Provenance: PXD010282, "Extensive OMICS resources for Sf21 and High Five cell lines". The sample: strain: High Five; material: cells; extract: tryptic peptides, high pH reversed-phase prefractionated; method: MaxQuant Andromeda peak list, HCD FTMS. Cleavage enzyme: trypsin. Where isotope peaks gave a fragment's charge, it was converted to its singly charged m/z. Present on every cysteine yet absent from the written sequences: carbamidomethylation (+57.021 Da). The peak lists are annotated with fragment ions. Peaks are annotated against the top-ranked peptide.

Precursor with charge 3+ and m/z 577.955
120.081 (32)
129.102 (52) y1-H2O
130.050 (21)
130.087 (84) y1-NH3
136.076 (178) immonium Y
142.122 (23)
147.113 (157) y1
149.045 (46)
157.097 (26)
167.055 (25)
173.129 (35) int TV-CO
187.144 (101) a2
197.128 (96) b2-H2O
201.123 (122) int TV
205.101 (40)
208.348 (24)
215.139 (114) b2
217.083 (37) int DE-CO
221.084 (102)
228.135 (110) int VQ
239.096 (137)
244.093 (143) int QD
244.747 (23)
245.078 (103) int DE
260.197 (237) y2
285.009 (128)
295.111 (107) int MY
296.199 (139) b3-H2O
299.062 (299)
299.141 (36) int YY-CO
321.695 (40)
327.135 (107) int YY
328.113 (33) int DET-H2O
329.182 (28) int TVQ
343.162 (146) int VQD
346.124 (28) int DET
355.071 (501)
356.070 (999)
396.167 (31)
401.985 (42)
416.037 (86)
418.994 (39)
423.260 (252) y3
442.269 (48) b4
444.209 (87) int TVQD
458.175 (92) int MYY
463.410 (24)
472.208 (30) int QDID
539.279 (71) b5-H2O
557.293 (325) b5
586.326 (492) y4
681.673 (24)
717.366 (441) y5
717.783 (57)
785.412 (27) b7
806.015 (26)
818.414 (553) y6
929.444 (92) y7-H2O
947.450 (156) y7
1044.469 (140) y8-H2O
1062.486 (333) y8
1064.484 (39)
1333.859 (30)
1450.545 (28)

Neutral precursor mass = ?
First m/z − 1.00728, then × 3: 1730.843 Da.

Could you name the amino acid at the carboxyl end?
Lysine [K].

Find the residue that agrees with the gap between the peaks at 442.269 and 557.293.
The interval measures 115.024 and matches aspartate (D), residue mass 115.027.

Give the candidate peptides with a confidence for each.
LTVQDIDETMYYLK [very high, 99%]

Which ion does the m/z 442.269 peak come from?
m/z 442.269 is labelled b4, which refers to the first 4 residues (LTVQ), charge 1+.

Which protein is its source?
Nuclear pore membrane glycoprotein 210 (LOC113491631, A0A7E5V897, Trichoplusia ni), residues 261 to 274.

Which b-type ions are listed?
b2, b4, b5 and b7.